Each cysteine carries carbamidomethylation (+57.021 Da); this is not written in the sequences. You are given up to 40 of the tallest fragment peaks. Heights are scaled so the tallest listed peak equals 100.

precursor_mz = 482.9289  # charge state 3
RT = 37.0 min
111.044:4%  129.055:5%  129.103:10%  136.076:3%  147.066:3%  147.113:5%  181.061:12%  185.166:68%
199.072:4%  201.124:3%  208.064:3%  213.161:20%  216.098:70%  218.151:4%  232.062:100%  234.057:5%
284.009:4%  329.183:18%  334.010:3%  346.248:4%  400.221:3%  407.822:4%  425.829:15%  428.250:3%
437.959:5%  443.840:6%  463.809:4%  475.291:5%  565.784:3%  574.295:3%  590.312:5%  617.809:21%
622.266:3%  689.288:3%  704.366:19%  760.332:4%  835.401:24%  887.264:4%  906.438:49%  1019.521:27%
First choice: VISQIAMNDEKAK
Chance of being right: 0.99
Also possible: -
Modified residues: none
Molecular formula: C61H107N17O21S
Monoisotopic mass: 1445.7548 Da
Bond coverage: 11 of 12
Protein: Sodium-dependent phosphate transport protein 2B (SLC34A2, O95436)
Protein positions: 282-294
Neutral mass: 1445.765 Da
Fragment annotation: y1+ at 147.113; y2+ at 218.151; y3+ at 346.248; y4+ at 475.291; y5+ at 590.312; y6+ at 704.366; y7+ at 835.401; y8+ at 906.438; y9+ at 1019.521; y10++ at 574.295; y11++ at 617.809; b2+ at 213.161; b4+ at 428.250; y1-H2O+ at 129.103; y2-NH3+ at 201.124; y10-NH3++ at 565.784; a2+ at 185.166; SQ internal at 216.098; ISQ internal at 329.183; SQIA internal at 400.221

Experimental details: Material from Homo sapiens was analysed. The protease here was trypsin. Fragmentation = HCD.